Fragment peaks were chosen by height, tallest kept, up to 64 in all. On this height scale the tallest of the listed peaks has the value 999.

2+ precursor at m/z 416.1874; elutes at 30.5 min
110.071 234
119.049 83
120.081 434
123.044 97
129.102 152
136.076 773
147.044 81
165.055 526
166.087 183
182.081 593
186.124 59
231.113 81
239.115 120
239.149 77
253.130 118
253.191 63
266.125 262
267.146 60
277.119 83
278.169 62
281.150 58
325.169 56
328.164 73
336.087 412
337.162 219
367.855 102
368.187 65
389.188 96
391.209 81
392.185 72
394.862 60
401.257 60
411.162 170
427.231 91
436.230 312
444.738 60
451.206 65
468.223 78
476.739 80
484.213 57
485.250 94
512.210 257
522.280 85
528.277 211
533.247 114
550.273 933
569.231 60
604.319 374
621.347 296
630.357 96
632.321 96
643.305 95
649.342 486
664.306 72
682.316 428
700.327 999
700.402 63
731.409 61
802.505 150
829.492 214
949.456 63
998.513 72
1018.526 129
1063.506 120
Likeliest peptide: MGDTHTGL
Reliability: 99%
Mods: none; Mass error: +1.2 ppm; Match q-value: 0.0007; Taxon: Homo sapiens; Order not fixed by the main ion series: H5-L8
What each peak is: 427.231 -> y4, 528.277 -> y5, 643.305 -> y6, 700.327 -> y7, 682.316 -> y7-18, 110.071 -> imm H

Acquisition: Organism of origin: Homo sapiens. Experimental condition: material: primary tumor tissue (colon); clinical group: colorectal adenocarcinoma; extract: HLA class I peptides (W6/32 immunoprecipitation). Which protease was used? None; the peptides were measured undigested. Instrument of acquisition: Orbitrap Ascend.